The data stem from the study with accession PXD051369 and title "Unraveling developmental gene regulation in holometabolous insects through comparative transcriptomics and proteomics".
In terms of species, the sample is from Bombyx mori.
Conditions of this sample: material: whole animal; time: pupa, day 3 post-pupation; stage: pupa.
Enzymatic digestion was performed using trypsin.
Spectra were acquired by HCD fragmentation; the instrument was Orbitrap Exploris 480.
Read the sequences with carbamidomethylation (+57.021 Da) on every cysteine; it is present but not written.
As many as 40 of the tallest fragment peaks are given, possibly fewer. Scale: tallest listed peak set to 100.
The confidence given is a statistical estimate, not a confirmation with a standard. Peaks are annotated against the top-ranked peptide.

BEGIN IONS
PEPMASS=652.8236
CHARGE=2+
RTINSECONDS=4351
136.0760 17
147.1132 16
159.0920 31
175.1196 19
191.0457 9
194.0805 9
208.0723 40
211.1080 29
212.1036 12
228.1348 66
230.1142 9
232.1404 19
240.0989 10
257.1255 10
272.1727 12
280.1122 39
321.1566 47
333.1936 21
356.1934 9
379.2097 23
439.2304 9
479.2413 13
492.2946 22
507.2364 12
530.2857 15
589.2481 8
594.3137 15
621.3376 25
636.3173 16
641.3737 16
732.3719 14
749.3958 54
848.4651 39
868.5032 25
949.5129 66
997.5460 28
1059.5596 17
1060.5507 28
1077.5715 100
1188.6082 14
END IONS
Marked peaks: 175.1196 y1 +R, 272.1727 y2 +P, 641.3737 y6, 868.5032 y9 +GGI, 997.5460 y10 +E, 280.1122 a2
Peptide candidates:
#1 CFEGGIGVNVPR (0.90)
Modifications: only the fixed ones
Formula: C56H89N17O17S
Monoisotopic mass: 1303.6343 Da
Precursor mass error: -1.3 ppm
Intensity explained: 14%
Bond coverage: 5 of 11
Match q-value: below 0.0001
Observed mass: 1303.633 Da
Order taken from the database: C1-F2, G4-I6, G7-V10